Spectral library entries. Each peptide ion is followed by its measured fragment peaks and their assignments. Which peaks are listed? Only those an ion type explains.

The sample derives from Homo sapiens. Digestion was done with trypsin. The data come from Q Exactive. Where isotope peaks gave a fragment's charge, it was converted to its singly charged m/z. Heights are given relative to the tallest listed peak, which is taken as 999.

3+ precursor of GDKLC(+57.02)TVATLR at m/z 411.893
86.097 | 555 "immonium L/I";
112.087 | 35 "immonium R-17";
133.043 | 98 "immonium C(cam)";
143.117 | 31 "int. VA-28";
145.061 | 39 "a2";
145.097 | 34 "int. AT-28";
158.093 | 65 "y1-17";
171.112 | 33 "int. VA";
173.055 | 48 "b2";
173.092 | 39 "int. AT";
175.119 | 306 "y1";
187.144 | 37 "int. TL-28";
215.139 | 54 "int. TL";
271.176 | 101 "y2-17";
283.140 | 58 "b3-18";
288.202 | 119 "y2";
389.250 | 249 "y3";
396.224 | 69 "b4-18";
414.234 | 123 "b4";
442.276 | 94 "y4-18";
443.263 | 39 "y4-17";
460.287 | 999 "y4";
559.355 | 130 "y5";
574.262 | 47 "b5";
647.314 | 27 "a6";
657.302 | 88 "b6-18";
660.400 | 28 "y6";
675.310 | 104 "b6"
P(correct): 0.99

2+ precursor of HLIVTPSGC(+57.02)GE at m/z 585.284
84.045 | 117 "immonium E-18";
110.071 | 518 "immonium H";
133.043 | 637 "immonium C(cam)";
148.060 | 526 "y1";
185.092 | 95 "int. PS";
187.071 | 452 "y2-18";
205.081 | 802 "y2";
218.059 | 371 "int. GC(+57.02)";
223.155 | 323 "a2";
251.150 | 999 "b2";
322.201 | 111 "b6-18^2+";
346.225 | 192 "b3-18";
364.234 | 407 "b3";
365.112 | 156 "y3";
463.301 | 358 "b4";
546.337 | 458 "b5-18";
564.350 | 467 "b5";
606.215 | 349 "y6"
P(correct): 0.99